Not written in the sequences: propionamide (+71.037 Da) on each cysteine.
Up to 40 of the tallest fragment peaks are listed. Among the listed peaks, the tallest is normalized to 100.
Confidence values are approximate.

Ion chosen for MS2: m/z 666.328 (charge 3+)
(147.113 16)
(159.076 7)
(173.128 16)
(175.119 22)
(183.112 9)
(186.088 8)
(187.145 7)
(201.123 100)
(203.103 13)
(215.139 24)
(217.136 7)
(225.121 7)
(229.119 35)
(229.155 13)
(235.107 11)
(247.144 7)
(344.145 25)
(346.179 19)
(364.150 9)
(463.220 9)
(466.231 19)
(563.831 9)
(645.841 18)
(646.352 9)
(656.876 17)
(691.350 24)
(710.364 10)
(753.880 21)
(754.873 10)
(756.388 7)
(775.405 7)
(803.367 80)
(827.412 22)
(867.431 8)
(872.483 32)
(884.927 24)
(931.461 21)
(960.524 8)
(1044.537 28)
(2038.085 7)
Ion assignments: y1 (175.119) | a2 (201.123) | b2 (229.119) | int(FS) (235.107) | int(FV) (247.144) | b3 (344.145) | int(FSE) (364.150) | int(LDFS) (463.220) | y8++ (466.231) | y11++ (645.841) | b12++ (710.364) | y13++ (753.880) | y7 (803.367) | y14++ (827.412) | y15++ (884.927) | y8 (931.461) | y9 (1044.537)
Matches:
* DLDFSEFVIKPQNDSSR (secure, 99%)
Modifications: none; Formula: C87H133N23O31; Monoisotopic mass: 1995.9538 Da; Intensity explained: 62%; Cleavages seen: 9 of 16; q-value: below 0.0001; Protein: Ubiquitin carboxyl-terminal hydrolase (USP11, F6RW79); Location: 845-861; Organism: Bos taurus; Measured neutral mass: 1995.962 Da; Residues whose order the peaks leave open: D1-L2, S5-E6, F7-V8, P11-Q12, N13-S16

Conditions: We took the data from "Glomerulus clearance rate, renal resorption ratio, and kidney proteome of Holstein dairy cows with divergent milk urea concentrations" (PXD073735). The sample originates from Bos taurus. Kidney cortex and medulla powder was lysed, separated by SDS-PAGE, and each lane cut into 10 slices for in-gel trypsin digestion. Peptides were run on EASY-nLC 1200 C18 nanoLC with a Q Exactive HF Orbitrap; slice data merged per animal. Recorded for this sample: strain: German Holstein; material: kidney cortex and medulla; medium: total mixed ration, 15% crude protein. The proteins were cleaved with trypsin. Source instrument: Q Exactive HF.